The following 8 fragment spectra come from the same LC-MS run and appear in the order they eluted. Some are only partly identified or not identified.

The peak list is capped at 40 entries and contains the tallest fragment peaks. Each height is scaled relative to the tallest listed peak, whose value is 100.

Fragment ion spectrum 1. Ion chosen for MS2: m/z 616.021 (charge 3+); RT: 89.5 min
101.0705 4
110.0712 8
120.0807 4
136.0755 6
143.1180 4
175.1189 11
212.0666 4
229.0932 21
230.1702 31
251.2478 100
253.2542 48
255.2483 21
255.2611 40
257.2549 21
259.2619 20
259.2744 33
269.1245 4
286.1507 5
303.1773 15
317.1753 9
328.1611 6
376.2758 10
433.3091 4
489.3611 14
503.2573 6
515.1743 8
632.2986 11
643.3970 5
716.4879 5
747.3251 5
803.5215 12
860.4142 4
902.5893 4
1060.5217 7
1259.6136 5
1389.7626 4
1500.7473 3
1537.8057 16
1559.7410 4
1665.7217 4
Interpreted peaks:
175.1189	y1
303.1773	y2
503.2573	y4
632.2986	y5
747.3251	y6
860.4142	y7
1060.5217	y9
1259.6136	y11
286.1507	y2-NH3
101.0705	imm(Q)
230.1702	tag ion
Assignment: (+229.16)-K(+229.16)AQSLIDEAEQR
Probability correct: 90%
Precursor neutral mass: 1845.041 Da

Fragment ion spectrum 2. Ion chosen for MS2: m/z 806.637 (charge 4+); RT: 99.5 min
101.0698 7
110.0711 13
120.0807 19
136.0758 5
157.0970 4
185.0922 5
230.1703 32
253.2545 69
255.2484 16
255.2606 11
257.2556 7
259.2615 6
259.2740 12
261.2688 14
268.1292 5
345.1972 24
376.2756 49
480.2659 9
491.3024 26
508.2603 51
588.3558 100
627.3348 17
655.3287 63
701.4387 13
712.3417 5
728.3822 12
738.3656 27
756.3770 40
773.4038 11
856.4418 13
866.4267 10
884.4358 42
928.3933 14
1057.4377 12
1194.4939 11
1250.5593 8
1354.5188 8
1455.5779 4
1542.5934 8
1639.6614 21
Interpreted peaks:
376.2756	y1
491.3024	y2
588.3558	y3
701.4387	y4
345.1972	b1
508.2603	b2
655.3287	b3
756.3770	b4
884.4358	b5
738.3656	b4-H2O
866.4267	b5-H2O
480.2659	a2
627.3348	a3
728.3822	a4
856.4418	a5
157.0970	internal PS-CO
185.0922	internal PS
101.0698	imm(Q)
110.0711	imm(H)
120.0807	imm(F)
136.0758	imm(Y)
230.1703	tag ion
Assignment: (+229.16)-DYFTQPSTC(+57.02)HEGRPIDC(+57.02)NDIPDK(+229.16)
Probability correct: 90%
Precursor neutral mass: 3222.519 Da

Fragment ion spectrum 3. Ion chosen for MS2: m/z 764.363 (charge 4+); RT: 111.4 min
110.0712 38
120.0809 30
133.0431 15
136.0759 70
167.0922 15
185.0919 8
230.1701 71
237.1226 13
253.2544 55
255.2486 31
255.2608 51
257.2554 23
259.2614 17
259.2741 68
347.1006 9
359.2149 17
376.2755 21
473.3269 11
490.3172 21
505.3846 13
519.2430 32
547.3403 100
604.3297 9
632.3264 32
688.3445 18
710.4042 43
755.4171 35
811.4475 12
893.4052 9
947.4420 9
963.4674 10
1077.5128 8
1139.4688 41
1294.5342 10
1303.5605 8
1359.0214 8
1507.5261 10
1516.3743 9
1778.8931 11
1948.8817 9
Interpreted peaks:
376.2755	y1
490.3172	y2
547.3403	y3
710.4042	y4
811.4475	y5
359.2149	b1
519.2430	b2
632.3264	b3
893.4052	b5
1139.4688	b7
604.3297	a3
133.0431	imm(C(cam))
136.0759	imm(Y)
230.1701	tag ion
Assignment: (+229.16)-EC(+57.02)IC(+57.02)TMDYRPVC(+57.02)GVDGTTYGNK(+229.16)
Probability correct: 45%
Also possible: (+229.16)-EC(+57.02)LC(+57.02)TMDYRPVC(+57.02)GVDGTTYGNK(+229.16) (confidence 45%)
The I/L forms fit the peaks equally well.
Precursor neutral mass: 3053.423 Da

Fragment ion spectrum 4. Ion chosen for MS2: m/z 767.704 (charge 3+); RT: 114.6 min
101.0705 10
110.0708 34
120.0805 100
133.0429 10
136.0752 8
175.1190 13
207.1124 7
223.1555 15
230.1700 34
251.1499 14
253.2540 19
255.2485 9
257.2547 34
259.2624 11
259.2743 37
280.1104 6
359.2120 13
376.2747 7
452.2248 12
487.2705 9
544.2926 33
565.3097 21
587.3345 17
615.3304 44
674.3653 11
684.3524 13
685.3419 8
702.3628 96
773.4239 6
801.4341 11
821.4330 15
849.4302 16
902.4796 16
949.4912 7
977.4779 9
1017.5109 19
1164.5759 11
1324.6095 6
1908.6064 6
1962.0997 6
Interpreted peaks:
175.1190	y1
452.2248	y3
565.3097	y4
801.4341	y6
902.4796	y7
1017.5109	y8
1164.5759	y9
1324.6095	y10
359.2120	b1
487.2705	b2
544.2926	b3
615.3304	b4
702.3628	b5
849.4302	b6
684.3524	b5-H2O
685.3419	b5-NH3
587.3345	a4
674.3653	a5
821.4330	a6
223.1555	internal HI-CO
251.1499	internal HI
101.0705	imm(Q)
110.0708	imm(H)
120.0805	imm(F)
133.0429	imm(C(cam))
136.0752	imm(Y)
230.1700	tag ion
Assignment: (+229.16)-EQGASFQC(+57.02)FDTVHIYNR
Probability correct: 99%
Precursor neutral mass: 2300.090 Da

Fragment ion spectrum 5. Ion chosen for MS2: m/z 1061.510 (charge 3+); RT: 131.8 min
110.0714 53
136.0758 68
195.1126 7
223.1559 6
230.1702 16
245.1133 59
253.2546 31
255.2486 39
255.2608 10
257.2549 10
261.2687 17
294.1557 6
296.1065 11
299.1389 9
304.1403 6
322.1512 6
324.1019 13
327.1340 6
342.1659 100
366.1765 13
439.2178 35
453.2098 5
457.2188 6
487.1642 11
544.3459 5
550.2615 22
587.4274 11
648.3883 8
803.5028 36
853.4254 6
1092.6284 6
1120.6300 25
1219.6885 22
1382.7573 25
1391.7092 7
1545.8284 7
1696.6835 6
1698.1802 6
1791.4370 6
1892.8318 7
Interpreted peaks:
245.1133	y2
342.1659	y3
439.2178	y4
587.4274	b1
803.5028	b3
1120.6300	b6
1219.6885	b7
1382.7573	b8
1545.8284	b9
853.4254	b10^2
1092.6284	a6
195.1126	internal PP
296.1065	internal YC(+57.02)-CO
299.1389	internal YY-CO
304.1403	internal PSH-H2O
322.1512	internal PSH
324.1019	internal YC(+57.02)
327.1340	internal YY
366.1765	internal HID
453.2098	internal SHID
487.1642	internal YYC(+57.02)
550.2615	internal PSHID
110.0714	imm(H)
136.0758	imm(Y)
230.1702	tag ion
Assignment: (+229.16)-K(+229.16)TDSTEVYYC(+57.02)YYYPSHIDPPPE
Probability correct: 90%
Precursor neutral mass: 3181.508 Da

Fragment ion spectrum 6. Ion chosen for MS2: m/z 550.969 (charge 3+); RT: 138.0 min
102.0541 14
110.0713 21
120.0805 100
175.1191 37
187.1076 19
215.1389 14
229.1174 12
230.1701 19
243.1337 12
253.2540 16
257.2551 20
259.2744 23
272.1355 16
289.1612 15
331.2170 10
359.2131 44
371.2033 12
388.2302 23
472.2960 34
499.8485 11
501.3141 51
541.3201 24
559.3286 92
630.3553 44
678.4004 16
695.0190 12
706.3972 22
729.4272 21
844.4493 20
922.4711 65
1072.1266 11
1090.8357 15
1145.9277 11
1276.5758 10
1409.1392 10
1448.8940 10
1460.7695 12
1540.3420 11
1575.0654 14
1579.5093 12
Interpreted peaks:
175.1191	y1
289.1612	y2
388.2302	y3
501.3141	y4
630.3553	y5
729.4272	y6
844.4493	y7
359.2131	b1
472.2960	b2
559.3286	b3
706.3972	b4
922.4711	b6
272.1355	y2-NH3
371.2033	y3-NH3
541.3201	b3-H2O
331.2170	a1
678.4004	a4
215.1389	internal EI-CO
229.1174	internal VE
243.1337	internal EI
102.0541	imm(E)
120.0805	imm(F)
230.1701	tag ion
Assignment: (+229.16)-ELSFTDVEIVNR
Probability correct: 99%
Precursor neutral mass: 1649.885 Da

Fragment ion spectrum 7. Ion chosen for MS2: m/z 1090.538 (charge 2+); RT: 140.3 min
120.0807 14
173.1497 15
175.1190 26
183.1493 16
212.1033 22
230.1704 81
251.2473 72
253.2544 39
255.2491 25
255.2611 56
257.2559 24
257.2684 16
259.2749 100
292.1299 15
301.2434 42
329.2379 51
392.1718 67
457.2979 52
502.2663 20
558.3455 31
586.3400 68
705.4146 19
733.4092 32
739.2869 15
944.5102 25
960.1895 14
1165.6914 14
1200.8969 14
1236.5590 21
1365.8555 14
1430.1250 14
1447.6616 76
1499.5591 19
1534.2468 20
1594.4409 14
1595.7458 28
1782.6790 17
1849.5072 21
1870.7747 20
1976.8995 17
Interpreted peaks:
175.1190	y1
392.1718	y3
1236.5590	y10
1447.6616	y12
329.2379	b1
457.2979	b2
586.3400	b3
733.4092	b4
944.5102	b6
301.2434	a1
558.3455	a3
705.4146	a4
212.1033	internal PN
292.1299	internal YQ
502.2663	internal PIYQ
120.0807	imm(F)
230.1704	tag ion
Assignment: (+229.16)-VQEFPNPIYQVEDC(+57.02)GR
Probability correct: 90%
Precursor neutral mass: 2179.061 Da

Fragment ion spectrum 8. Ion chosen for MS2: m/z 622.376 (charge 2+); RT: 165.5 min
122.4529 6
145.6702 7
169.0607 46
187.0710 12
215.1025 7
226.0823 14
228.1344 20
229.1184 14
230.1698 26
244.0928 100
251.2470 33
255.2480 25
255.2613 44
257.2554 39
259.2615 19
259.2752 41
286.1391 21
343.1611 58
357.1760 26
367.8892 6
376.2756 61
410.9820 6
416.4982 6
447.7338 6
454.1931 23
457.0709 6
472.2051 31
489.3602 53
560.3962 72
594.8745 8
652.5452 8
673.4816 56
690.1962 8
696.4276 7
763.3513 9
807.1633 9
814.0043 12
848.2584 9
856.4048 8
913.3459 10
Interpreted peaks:
376.2756	y1
489.3602	y2
560.3962	y3
673.4816	y4
187.0710	b2
244.0928	b3
357.1760	b4
472.2051	b5
169.0607	b2-H2O
226.0823	b3-H2O
454.1931	b5-H2O
215.1025	internal DV
228.1344	internal GGL
229.1184	internal LD
286.1391	internal GLD
343.1611	internal GGLD
230.1698	tag ion
Assignment: (+42.01)-SGGLDVLALK(+229.16)
Probability correct: 99%
Precursor neutral mass: 1242.737 Da

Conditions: Derived from Mytilus galloprovincialis. Conditions of this sample: run type: fraction series; material: hemocytes; tmt mix: 5 control and 5 Vibrio splendidus infected pools; fraction: high pH fraction 4. Proteolysis was carried out with trypsin. The instrument used was LTQ Orbitrap Elite.